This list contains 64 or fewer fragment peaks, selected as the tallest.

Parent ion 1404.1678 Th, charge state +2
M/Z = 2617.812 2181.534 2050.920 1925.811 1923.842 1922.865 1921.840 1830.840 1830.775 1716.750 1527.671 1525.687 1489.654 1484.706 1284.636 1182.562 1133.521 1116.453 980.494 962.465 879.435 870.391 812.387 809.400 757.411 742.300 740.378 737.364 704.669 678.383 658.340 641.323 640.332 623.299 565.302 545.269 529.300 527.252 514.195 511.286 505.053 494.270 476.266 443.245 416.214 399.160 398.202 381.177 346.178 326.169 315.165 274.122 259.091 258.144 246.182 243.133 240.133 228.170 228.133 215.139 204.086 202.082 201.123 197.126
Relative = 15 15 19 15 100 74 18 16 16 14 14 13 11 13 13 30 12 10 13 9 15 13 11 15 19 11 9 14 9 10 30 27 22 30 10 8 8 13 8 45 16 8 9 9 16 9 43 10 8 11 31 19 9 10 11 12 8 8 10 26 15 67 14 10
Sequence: SNITLEVKPWDDEVNMEELTSMVK, good
Modifications: none
Error: -6.9 ppm
Organism: Schistosoma mansoni
Fragment ions: b2 = 202.08; y2-H2O = 228.17; y2 = 246.18; b3 = 315.17; b4-H2O = 398.20; b4 = 416.21; b5-H2O = 511.29; int. PWDD = 514.20; b5 = 529.30; y5 = 565.30; b6-H2O = 640.33; b6-NH3 = 641.32; b6 = 658.34; y6 = 678.38; b7-NH3 = 740.38; int. PWDDEV = 742.30; b7 = 757.41; y16 = 1922.87; y17 = 2050.92

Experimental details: organism=Schistosoma mansoni. Digestion: trypsin.